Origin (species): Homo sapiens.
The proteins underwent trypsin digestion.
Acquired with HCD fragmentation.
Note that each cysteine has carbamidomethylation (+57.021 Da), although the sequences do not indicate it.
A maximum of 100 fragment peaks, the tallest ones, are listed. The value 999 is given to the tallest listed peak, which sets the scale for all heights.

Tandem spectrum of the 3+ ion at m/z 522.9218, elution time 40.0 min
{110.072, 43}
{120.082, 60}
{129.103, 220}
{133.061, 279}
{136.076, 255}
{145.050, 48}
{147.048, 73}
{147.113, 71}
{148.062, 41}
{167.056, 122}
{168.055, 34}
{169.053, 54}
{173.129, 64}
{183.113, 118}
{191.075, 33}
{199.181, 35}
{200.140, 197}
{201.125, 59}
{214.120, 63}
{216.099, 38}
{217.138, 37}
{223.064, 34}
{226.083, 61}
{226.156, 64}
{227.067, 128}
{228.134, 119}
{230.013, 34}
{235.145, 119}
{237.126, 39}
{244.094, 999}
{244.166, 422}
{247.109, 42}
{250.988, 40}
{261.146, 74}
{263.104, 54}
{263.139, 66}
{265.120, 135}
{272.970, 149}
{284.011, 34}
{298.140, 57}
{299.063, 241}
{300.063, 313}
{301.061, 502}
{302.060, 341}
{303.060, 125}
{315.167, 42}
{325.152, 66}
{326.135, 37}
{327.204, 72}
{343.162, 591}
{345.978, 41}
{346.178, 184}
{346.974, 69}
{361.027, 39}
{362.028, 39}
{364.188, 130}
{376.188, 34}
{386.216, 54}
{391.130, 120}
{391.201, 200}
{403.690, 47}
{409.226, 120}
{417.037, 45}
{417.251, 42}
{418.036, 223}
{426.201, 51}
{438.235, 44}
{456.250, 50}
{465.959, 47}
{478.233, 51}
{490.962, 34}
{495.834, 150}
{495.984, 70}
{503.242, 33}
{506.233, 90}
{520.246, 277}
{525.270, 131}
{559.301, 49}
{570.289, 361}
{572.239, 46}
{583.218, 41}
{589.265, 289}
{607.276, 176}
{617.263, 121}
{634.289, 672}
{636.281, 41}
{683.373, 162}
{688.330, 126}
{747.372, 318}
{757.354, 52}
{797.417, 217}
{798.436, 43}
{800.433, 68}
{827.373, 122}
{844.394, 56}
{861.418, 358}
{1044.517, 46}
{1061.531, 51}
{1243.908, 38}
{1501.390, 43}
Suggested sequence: DQVYTVNLNEM[Oxidation]PK
ID confidence: almost certain
Other contenders: none in contention
Theoretical neutral mass: 1565.7396 Da
Organism: Homo sapiens
Neutral mass: 1565.744 Da
Stretches of unproven order: D1-Q2
Ions assigned: y1 +K at 147.113; y2 +P at 244.166; y3 +M[Oxidation] at 391.201; y4 +E at 520.246; y5 +N at 634.289; y6 +L at 747.372; y7 +N at 861.418; y9 +TV at 1061.531; b2 +DQ at 244.094; b3 +V at 343.162; b5 +YT at 607.276; y1-18 at 129.103; y2-18 at 226.156; y3-64 at 327.204; y4-64 at 456.250; y5-64 at 570.289; y5-17 at 617.263; y6-64 at 683.373; y7-64 at 797.417; y7-17 at 844.394; b2-18 at 226.083; b2-17 at 227.067; b3-18 at 325.152; b3-17 at 326.135; b5-18 at 589.265; b6-18 at 688.330; a2 at 216.099; a3 at 315.167; int. TV-28 at 173.129; int. TV-18 at 183.113; int. QV-28 at 200.140; int. TV at 201.125; int. VN at 214.120; int. QV at 228.134; int. VY-28 at 235.145; int. YT-28 at 237.126; int. YT-18 at 247.109; int. VY at 263.139; int. YT at 265.120; int. VYT-18 at 346.178; int. VYT at 364.188; int. NEM[Oxidation] at 391.130; int. YTVN at 478.233; imm. Y at 136.076